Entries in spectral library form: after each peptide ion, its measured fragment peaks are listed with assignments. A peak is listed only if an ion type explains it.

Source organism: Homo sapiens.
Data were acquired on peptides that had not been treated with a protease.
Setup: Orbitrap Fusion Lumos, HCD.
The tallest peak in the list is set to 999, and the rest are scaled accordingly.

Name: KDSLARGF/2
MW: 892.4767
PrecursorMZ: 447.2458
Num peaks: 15
120.081 101 Imm-F
166.086 91 y1
226.118 72 b2-18
227.103 48 b2-17
244.129 62 b2
362.182 25 y3-17
379.210 26 y3
438.239 44 p-18^2
438.732 139 p-17^2
450.246 113 y4
563.330 90 y5
632.352 27 y6-18
650.362 639 y6
747.376 62 y7-18
765.389 999 y7
Chance of being right: 0.99